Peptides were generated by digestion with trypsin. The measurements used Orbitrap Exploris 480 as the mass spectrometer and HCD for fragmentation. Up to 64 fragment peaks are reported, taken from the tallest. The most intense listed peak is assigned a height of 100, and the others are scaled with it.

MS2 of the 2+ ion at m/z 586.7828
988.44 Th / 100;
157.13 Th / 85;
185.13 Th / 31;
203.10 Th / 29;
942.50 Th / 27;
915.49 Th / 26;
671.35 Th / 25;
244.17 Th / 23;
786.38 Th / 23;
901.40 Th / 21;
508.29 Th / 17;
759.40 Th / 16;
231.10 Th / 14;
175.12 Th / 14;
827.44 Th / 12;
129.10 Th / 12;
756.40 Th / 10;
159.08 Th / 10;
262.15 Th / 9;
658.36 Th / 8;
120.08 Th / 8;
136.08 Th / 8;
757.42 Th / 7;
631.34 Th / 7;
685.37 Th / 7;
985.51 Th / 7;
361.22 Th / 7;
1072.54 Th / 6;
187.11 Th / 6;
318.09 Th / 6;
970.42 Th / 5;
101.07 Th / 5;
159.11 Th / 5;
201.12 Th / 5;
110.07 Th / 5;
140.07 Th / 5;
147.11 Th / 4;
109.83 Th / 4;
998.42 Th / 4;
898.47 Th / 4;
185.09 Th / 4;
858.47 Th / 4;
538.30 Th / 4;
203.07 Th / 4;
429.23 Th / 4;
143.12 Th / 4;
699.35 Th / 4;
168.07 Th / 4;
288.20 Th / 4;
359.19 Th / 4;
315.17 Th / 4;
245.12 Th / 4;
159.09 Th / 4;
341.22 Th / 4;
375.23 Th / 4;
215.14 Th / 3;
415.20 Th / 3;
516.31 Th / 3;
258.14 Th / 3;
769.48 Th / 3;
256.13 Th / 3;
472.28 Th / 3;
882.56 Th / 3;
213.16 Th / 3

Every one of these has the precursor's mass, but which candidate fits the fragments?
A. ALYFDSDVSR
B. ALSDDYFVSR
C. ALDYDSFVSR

Candidate B: ALSDDYFVSR. b and y ions with a match: 5 for A, 9 for B and 6 for C.

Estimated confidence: almost certain, 99%
Fragment annotation: [(120.08, "F immonium"), (136.08, "Y immonium"), (157.13, "a2"), (159.11, "internal VS-CO"), (175.12, "y1"), (185.13, "b2"), (187.11, "internal VS"), (201.12, "internal LS"), (203.07, "internal SD"), (244.17, "a3"), (245.12, "y2-NH3"), (262.15, "y2"), (318.09, "internal SDD"), (361.22, "y3"), (508.29, "y4"), (671.35, "y5"), (786.38, "y6"), (901.40, "y7"), (970.42, "y8-H2O"), (988.44, "y8")]